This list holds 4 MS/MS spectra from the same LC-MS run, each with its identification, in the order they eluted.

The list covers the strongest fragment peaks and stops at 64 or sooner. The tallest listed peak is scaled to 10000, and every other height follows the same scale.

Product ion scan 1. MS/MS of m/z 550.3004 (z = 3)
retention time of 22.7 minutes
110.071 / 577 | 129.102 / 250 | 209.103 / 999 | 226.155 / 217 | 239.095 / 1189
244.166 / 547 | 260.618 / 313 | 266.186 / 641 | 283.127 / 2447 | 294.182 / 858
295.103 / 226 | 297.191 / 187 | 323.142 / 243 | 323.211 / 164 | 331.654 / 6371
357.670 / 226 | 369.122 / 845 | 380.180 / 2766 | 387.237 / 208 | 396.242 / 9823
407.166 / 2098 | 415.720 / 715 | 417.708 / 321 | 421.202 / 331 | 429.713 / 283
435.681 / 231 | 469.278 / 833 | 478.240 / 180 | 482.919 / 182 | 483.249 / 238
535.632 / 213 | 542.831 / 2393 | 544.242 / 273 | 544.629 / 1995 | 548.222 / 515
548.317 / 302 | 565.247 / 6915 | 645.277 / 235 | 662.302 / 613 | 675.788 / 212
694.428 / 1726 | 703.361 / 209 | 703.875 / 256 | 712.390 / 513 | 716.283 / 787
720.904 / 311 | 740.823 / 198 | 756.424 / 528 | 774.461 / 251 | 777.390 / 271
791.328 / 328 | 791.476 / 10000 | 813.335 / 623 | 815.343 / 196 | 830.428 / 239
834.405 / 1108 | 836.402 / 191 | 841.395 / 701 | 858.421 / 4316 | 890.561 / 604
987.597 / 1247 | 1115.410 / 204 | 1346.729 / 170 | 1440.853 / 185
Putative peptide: HAQNNPPVPPKPQPK
Confidence in the match: confident, 99%
Mods: none
Precursor error: -3.1 ppm
Bond coverage: 9 of 14
Peak labels:
  244.166 y2
  469.278 y4
  694.428 y6
  791.476 y7
  396.242 y7++
  987.597 y9
  542.831 y10++
  720.904 y13++
  756.424 y14++
  209.103 b2
  565.247 b5
  283.127 b5++
  662.302 b6
  331.654 b6++
  380.180 b7++
  858.421 b8
  429.713 b8++
  478.240 b9++
  129.102 y1-H2O
  226.155 y2-H2O
  712.390 y13-NH3++
  548.222 b5-NH3
  645.277 b6-NH3
  323.142 b6-NH3++
  841.395 b8-NH3
  421.202 b8-NH3++
  830.428 a8
  544.629 precursor-NH3+++
  294.182 internal-PPV
  548.317 internal-PPKPQ
  110.071 immonium H

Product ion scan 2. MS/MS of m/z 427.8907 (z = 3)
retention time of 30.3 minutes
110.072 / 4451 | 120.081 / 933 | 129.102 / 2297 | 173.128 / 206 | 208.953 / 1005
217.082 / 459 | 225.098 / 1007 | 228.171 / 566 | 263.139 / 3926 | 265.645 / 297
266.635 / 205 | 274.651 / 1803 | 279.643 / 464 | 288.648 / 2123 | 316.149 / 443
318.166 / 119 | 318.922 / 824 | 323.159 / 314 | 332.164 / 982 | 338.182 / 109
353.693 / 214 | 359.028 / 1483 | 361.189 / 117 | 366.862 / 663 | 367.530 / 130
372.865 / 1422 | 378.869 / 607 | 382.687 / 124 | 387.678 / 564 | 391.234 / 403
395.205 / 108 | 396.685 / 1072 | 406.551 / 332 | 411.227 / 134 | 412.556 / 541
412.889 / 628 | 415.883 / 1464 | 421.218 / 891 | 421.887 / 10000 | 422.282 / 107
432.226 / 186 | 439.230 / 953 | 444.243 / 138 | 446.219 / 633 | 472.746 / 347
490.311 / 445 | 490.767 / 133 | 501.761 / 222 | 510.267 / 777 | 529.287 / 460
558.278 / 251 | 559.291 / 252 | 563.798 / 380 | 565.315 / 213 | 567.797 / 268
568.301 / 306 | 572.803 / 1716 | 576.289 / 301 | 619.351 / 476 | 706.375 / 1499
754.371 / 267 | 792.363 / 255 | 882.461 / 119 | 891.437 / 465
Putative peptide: HSITHSEVKPF
Confidence in the match: confident, 99%
Mods: none
Precursor error: -0.8 ppm
Bond coverage: 9 of 10
Peak labels:
  263.139 y2
  391.234 y3
  619.351 y5
  706.375 y6
  353.693 y6++
  472.746 y8++
  529.287 y9++
  572.803 y10++
  225.098 b2
  338.182 b3
  439.230 b4
  576.289 b5
  288.648 b5++
  332.164 b6++
  792.363 b7
  396.685 b7++
  891.437 b8
  446.219 b8++
  510.267 b9++
  563.798 y10-H2O++
  421.218 b4-H2O
  558.278 b5-H2O
  279.643 b5-H2O++
  323.159 b6-H2O++
  387.678 b7-H2O++
  421.887 precursor-H2O+++
  217.082 internal-SE
  228.171 internal-VK
  316.149 internal-SEV
  444.243 internal-SEVK
  110.072 immonium H
  120.081 immonium F

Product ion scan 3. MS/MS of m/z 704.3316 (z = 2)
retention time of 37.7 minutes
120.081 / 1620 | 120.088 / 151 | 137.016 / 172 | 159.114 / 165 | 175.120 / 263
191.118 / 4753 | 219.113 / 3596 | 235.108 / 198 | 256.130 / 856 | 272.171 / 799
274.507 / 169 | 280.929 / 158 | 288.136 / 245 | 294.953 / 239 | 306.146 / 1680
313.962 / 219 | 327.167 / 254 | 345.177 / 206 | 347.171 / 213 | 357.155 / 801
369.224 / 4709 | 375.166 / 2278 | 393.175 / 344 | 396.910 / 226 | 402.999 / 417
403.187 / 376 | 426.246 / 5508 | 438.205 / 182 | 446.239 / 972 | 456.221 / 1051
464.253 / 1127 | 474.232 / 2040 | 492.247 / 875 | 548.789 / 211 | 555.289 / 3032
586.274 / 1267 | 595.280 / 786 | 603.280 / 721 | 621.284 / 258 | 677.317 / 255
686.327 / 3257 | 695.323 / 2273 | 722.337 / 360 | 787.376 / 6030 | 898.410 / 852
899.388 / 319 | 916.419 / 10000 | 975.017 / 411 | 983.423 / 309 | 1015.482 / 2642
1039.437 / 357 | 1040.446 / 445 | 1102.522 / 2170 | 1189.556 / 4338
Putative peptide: AFSSVETMEGPPR
Confidence in the match: confident, 99%
Mods: none
Precursor error: -1.0 ppm
Bond coverage: 11 of 12
Peak labels:
  175.120 y1
  272.171 y2
  369.224 y3
  426.246 y4
  555.289 y5
  686.327 y6
  787.376 y7
  916.419 y8
  1015.482 y9
  1102.522 y10
  1189.556 y11
  595.280 y11++
  219.113 b2
  306.146 b3
  393.175 b4
  492.247 b5
  621.284 b6
  722.337 b7
  1039.437 b10
  898.410 y8-H2O
  899.388 y8-NH3
  586.274 y11-H2O++
  288.136 b3-H2O
  375.166 b4-H2O
  474.232 b5-H2O
  603.280 b6-H2O
  191.118 a2
  464.253 a5
  695.323 precursor-H2O++
  235.108 internal-FS
  120.081 immonium F
  1040.446 b10 isotope

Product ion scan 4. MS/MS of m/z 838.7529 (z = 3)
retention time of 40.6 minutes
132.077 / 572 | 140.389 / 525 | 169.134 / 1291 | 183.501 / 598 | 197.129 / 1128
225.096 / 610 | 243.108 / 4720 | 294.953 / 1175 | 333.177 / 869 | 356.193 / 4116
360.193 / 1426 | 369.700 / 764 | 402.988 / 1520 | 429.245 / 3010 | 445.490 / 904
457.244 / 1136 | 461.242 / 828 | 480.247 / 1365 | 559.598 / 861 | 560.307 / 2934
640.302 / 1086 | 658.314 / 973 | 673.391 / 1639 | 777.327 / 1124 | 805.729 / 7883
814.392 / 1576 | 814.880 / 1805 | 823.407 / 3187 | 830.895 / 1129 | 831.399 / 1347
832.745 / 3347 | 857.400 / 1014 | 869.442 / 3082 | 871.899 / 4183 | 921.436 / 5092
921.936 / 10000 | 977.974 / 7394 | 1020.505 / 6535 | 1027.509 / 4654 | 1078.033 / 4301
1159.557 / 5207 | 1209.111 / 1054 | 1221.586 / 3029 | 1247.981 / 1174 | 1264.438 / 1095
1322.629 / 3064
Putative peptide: VPYTVLVDEESQREPGASGAPGQK
Confidence in the match: probable, 90%
Mods: none
Precursor error: -1.2 ppm
Bond coverage: 10 of 23
Peak labels:
  429.245 y4
  869.442 y10
  814.392 y16++
  871.899 y17++
  921.436 y18++
  977.974 y19++
  1027.509 y20++
  1078.033 y21++
  1159.557 y22++
  805.729 y23+++
  197.129 b2
  360.193 b3
  461.242 b4
  560.307 b5
  673.391 b6
  823.407 b14++
  169.134 a2
  832.745 precursor-H2O+++
  921.936 y18++ isotope

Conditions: This sample is of Homo sapiens origin. Note that fragmentation was by HCD.